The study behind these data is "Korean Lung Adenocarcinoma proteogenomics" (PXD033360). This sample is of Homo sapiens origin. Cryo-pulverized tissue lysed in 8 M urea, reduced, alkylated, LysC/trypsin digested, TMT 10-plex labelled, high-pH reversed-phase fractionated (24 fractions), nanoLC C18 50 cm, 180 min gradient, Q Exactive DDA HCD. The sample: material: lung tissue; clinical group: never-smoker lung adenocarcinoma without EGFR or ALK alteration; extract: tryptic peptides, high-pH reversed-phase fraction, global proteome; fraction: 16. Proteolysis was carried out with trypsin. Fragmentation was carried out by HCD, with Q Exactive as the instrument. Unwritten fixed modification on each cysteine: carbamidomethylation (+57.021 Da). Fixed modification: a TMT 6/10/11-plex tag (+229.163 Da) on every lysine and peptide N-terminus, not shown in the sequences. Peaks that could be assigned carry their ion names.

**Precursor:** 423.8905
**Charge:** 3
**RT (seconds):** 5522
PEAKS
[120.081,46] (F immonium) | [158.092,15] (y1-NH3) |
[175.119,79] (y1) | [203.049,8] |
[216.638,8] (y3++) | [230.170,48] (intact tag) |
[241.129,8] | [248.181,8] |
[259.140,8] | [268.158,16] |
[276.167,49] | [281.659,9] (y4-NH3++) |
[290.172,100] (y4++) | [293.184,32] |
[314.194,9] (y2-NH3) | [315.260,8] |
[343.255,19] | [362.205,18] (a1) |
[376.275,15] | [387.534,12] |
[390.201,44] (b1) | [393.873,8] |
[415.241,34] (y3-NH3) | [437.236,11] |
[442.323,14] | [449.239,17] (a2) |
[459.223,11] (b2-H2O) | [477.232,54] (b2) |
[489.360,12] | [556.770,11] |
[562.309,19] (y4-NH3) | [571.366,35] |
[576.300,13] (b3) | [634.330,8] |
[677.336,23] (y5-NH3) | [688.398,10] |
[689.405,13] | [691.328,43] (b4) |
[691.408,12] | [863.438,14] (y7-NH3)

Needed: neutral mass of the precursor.
By the relation M = (m/z − 1.00728) × 3, M is 1268.650 Da.

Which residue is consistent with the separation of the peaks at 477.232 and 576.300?
The separation is 99.068, consistent with valine (V) at residue mass 99.068.

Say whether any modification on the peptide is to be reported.
The answer is no.

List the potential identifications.
CSVDFTRR
Est. probability: 99%
Lower-ranked matches: none in contention

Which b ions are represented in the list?
b1, b2, b3 and b4.

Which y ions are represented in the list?
y1, y3 and y4.

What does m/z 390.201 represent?
The m/z 390.201 peak is b1, meaning the first residue (C), charge 1+.

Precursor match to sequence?
Compared with the calculated m/z (423.8906), the error amounts to -0.1 ppm.